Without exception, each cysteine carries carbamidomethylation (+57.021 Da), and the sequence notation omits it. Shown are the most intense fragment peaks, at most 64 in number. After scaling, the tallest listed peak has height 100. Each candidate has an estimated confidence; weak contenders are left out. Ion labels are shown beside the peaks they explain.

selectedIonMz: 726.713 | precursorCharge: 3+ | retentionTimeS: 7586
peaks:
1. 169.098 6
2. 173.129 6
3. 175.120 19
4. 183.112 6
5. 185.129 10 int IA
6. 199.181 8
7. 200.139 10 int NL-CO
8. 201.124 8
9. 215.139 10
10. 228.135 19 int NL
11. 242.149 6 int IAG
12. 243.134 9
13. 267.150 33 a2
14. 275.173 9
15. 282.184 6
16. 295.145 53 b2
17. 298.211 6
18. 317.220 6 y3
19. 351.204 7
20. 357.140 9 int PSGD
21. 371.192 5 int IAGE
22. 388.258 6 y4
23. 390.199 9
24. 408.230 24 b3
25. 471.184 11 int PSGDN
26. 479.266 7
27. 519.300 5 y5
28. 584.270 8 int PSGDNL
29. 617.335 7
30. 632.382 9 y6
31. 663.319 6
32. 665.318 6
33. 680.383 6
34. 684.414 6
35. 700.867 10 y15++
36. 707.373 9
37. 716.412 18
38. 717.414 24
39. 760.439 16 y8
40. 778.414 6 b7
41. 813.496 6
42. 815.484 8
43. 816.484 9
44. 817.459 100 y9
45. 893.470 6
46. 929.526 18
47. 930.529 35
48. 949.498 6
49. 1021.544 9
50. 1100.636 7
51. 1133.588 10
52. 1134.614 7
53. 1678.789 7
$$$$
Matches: {"FFLIAGEPSGDNLGGALMAGLK": "90%"}
Modifications: none
Calculated mass: 2177.1191 Da
Explained intensity: 52%
Cleavages seen: 9 of 21
Source protein: Lipid-A-disaccharide synthase (Pden_3909, A1B8Y1)
Measured neutral mass: 2177.117 Da
Order taken from the database: I4-E7, P8-L13, G15-A16, G20-K22

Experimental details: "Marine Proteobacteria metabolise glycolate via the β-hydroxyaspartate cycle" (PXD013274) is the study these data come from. The specimen is from Paracoccus denitrificans PD1222. Conditions of this sample: strain: PD1222; material: cells; time: mid-exponential phase; extract: SDS lysate, tryptic peptides (SP3). Cleavage enzyme: trypsin. The spectra were recorded on Q Exactive.